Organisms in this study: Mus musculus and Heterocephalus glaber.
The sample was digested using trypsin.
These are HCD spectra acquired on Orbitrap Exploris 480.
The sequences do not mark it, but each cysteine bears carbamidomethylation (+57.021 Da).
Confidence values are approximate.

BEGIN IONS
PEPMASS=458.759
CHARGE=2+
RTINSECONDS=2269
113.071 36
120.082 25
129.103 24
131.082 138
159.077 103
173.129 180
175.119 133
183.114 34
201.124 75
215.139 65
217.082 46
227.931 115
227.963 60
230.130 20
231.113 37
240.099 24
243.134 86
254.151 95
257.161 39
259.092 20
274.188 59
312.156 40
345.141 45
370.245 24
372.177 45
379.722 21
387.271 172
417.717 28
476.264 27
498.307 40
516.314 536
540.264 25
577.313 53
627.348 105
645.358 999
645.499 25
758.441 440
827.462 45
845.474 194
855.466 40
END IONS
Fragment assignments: 175.12: y1 | 274.19: y2 | 387.27: y3 | 516.31: y4 | 645.36: y5 | 758.44: y6 | 379.72: y6^2 | 845.47: y7 | 159.08: b2 | 257.16: y2-NH3 | 370.25: y3-NH3 | 498.31: y4-H2O | 627.35: y5-H2O | 827.46: y7-H2O | 254.15: b3-H2O | 131.08: a2 | 173.13: int SL-CO | 183.11: int SL-H2O | 201.12: int SL | 215.14: int LE-CO | 243.13: int LE | 259.09: int EE | 372.18: int LEE
Call: ASLEELVR (confidence 99%)
Chemical formula: C39H69N11O14
Monoisotopic mass: 915.5025 Da
Intensity explained: 84%
Bond coverage: 7 of 7